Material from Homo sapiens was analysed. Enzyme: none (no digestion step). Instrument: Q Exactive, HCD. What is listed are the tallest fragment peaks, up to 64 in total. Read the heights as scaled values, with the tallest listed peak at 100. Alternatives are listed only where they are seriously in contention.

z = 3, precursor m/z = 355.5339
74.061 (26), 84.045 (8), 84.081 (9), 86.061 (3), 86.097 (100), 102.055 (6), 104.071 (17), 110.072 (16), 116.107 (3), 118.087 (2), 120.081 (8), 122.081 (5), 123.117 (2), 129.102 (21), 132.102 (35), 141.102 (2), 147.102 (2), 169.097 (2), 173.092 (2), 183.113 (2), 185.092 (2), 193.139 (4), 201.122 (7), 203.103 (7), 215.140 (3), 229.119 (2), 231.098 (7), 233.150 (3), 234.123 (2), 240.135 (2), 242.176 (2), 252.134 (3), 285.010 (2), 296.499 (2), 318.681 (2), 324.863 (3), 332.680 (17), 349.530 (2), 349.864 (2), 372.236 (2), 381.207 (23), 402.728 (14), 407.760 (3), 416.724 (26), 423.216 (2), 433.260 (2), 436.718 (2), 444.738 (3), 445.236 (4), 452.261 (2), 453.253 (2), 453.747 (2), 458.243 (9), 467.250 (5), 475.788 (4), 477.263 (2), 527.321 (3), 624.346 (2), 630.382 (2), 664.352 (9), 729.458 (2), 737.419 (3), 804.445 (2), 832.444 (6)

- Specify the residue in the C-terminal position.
  Leucine or isoleucine, L/I.

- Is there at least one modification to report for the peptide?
  Negative.

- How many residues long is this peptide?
  9 residues in total.

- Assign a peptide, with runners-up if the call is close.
  HQRLEPATL (good)

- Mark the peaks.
  74.06 [imm T]; 84.05 [imm E-18]; 86.10 [imm L/I]; 102.06 [imm E]; 110.07 [imm H]; 132.10 [y_1]; 141.10 [int PA-28]; 169.10 [int PA]; 173.09 [int AT]; 203.10 [b_3-17^2+]; 215.14 [y_2-18]; 233.15 [y_2]; 332.68 [b_5^2+]; 349.53 [precursor-18^3+]; 349.86 [precursor-18^3+ 13C]; 381.21 [b_6^2+]; 416.72 [b_7^2+]; 458.24 [b_8-18^2+]; 467.25 [b_8^2+]; 664.35 [b_5]; 804.45 [a_7]; 832.44 [b_7]

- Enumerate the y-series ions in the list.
  y1 and y2.

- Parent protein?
  Vesicle-trafficking protein SEC22a (SEC22A, Q96IW7), residues 182 to 190.